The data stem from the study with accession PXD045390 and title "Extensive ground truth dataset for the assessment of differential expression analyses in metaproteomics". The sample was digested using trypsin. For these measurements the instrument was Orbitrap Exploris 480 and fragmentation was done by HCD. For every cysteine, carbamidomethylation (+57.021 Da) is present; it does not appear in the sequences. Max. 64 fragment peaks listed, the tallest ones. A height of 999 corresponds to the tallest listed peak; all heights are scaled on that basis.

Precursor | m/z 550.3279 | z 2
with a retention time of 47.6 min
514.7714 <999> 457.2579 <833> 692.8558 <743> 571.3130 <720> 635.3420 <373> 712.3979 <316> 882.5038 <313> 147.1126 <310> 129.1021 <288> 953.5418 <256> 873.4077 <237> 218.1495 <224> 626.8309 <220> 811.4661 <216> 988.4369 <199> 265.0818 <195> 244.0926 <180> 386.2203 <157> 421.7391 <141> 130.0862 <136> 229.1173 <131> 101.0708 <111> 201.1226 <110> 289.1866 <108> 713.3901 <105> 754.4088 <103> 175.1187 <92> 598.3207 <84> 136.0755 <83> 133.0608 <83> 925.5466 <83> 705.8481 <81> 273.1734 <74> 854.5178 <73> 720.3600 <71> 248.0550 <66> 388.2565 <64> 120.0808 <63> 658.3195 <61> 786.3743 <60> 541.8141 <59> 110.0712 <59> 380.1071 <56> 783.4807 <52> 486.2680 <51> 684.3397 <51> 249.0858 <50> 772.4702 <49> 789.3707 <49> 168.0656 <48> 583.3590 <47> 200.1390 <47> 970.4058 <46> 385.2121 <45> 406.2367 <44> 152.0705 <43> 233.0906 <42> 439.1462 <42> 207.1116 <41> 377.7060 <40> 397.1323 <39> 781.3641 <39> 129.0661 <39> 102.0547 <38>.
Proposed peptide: RLLAEEVAAK
Probability: 99%
Modifications: none | Theoretical neutral mass: 1098.6397 Da | Explained intensity: 27% | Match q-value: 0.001 | Protein: Uncharacterized protein (RL2131, Q1MHE0) | Location: 143-152 | Protein's organism: Rhizobium johnstonii | Precursor neutral mass: 1098.641 Da
Matched peaks: [(102.0547, "immonium E"), (129.1021, "y1-18"), (130.0862, "y1-17"), (147.1126, "y1"), (200.1390, "y2-18"), (201.1226, "y2-17"), (218.1495, "y2"), (289.1866, "y3"), (388.2565, "y4"), (406.2367, "b7^2+"), (541.8141, "precursor-17^2+"), (583.3590, "b5"), (712.3979, "b6"), (811.4661, "b7"), (882.5038, "b8"), (925.5466, "a9"), (953.5418, "b9")]
Probably co-isolated: IDSGAYQGYK/2 at m/z 551.26, with b2 229.1173, y5 658.3195, y7 786.3743, y8 873.4077, y9 988.4369